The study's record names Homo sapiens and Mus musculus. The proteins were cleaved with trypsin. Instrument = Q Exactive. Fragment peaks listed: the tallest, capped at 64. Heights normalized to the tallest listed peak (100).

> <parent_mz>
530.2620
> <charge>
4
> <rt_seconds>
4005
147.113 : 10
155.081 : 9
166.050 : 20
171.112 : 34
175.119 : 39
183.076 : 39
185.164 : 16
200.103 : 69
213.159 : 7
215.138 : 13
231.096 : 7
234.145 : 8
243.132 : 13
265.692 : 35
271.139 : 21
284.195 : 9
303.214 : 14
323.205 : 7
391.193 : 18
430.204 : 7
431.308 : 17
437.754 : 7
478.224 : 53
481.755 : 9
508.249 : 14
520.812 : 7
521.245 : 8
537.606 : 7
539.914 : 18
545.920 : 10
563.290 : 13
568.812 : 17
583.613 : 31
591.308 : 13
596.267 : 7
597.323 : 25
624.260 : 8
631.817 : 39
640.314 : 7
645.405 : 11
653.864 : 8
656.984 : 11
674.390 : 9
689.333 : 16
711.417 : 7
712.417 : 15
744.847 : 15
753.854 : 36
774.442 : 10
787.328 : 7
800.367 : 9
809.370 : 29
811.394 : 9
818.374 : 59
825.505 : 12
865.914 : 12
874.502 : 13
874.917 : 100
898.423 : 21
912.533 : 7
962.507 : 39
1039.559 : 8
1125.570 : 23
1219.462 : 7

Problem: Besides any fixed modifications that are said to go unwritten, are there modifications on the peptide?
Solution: No, none.

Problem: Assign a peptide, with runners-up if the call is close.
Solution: AQAVLEEDHYGMEDVKKR (99%)

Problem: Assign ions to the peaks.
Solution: internal AV 171.11; y1 175.12; b2-17 183.08; internal VL-28 185.16; b2 200.10; internal VL 213.16; internal LE-28 215.14; internal LE 243.13; y4^2 265.69; b3 271.14; internal AVL 284.20; y2 303.21; y5^2 323.21; y3 431.31; y8^2 481.76; y13^3 545.92; y9^2 563.29; y14^3 583.61; y10^2 631.82; y16^3 640.31; y5 645.41; y11^2 689.33; y12-18^2 744.85; y12^2 753.85; y6 774.44; y13-18^2 809.37; y13^2 818.37; y14-18^2 865.91; y14^2 874.92; y8 962.51; y9 1125.57
Likely co-fragmented peptide: FGDYNKEVHKSGYLSSER [z=4] - y3 391.19; y4 478.22; y5 591.31; y7 811.39; y8 898.42